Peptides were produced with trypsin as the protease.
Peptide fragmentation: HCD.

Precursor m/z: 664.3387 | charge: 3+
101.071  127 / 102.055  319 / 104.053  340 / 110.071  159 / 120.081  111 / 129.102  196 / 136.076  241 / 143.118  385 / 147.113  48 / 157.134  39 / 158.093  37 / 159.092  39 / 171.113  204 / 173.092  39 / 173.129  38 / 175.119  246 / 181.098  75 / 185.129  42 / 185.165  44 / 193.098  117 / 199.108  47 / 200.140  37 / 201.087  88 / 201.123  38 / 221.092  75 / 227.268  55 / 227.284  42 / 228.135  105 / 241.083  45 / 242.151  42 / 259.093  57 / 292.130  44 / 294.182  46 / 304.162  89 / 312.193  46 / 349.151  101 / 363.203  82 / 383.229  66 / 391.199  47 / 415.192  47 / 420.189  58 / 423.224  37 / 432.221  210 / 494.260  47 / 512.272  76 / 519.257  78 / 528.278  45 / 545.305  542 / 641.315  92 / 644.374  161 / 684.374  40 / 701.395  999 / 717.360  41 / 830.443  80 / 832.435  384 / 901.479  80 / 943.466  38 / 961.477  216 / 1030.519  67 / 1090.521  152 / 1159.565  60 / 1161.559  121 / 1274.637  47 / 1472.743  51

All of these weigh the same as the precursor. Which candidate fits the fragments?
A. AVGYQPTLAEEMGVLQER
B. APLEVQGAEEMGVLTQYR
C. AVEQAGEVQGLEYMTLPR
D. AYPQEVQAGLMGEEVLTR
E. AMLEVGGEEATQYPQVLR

(A)
Series b and y, matched ions: 21 for A, 1 for B, 2 for C, 1 for D and 1 for E.

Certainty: confident, 99%
Peak assignments: [(175.119, "y1"), (304.162, "y2"), (432.221, "y3"), (545.305, "y4"), (644.374, "y5"), (701.395, "y6"), (832.435, "y7"), (961.477, "y8"), (1090.521, "y9"), (1161.559, "y10"), (1274.637, "y11"), (1472.743, "y13"), (171.113, "b2"), (228.135, "b3"), (391.199, "b4"), (519.257, "b5"), (717.360, "b7"), (830.443, "b8"), (901.479, "b9"), (1030.519, "b10"), (1159.565, "b11"), (158.093, "y1-17"), (415.192, "y3-17"), (528.278, "y4-17"), (684.374, "y6-17"), (943.466, "y8-18"), (143.118, "a2"), (200.140, "a3"), (363.203, "a4"), (157.134, "int(LA-28)"), (173.092, "int(AE-28)"), (181.098, "int(PT-18)"), (185.129, "int(LA)"), (193.098, "int(GY-28)"), (199.108, "int(PT)"), (201.087, "int(AE)"), (221.092, "int(GY)"), (241.083, "int(EE-18)"), (242.151, "int(LQ)"), (259.093, "int(EE)"), (292.130, "int(YQ)"), (294.182, "int(PTL-18)"), (312.193, "int(PTL)"), (349.151, "int(GYQ)"), (383.229, "int(PTLA)"), (512.272, "int(PTLAE)"), (641.315, "int(PTLAEE)"), (101.071, "Q immonium"), (102.055, "E immonium"), (104.053, "M immonium"), (136.076, "Y immonium")]